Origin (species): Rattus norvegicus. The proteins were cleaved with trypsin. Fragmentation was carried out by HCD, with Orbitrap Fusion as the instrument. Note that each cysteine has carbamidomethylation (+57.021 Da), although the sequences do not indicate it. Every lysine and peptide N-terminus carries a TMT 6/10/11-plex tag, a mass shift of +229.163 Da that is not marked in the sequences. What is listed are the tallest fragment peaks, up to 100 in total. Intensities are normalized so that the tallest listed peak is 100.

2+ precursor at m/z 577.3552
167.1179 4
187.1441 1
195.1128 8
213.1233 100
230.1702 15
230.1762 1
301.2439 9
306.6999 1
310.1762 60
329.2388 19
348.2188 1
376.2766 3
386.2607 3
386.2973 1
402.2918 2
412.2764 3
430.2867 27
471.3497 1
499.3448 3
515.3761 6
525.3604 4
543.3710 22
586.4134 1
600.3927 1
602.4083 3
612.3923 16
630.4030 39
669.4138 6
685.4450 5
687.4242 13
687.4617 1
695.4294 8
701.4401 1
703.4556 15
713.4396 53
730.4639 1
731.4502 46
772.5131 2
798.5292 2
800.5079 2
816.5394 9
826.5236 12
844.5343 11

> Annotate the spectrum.
195.1128 y2-H2O; 213.1233 y2; 230.1702 intact tag; 301.2439 a1; 310.1762 y3; 329.2388 b1; 402.2918 a2; 412.2764 b2-H2O; 430.2867 b2; 515.3761 a3; 525.3604 b3-H2O; 543.3710 b3; 602.4083 a4; 612.3923 b4-H2O; 630.4030 b4; 703.4556 a5; 713.4396 b5-H2O; 731.4502 b5; 816.5394 a6; 826.5236 b6-H2O; 844.5343 b6

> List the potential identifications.
VTISTLPPP
Match confidence: firm

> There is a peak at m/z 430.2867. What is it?
You are looking at b2 at m/z 430.2867, which corresponds to the first 2 residues (VT), charge 1+.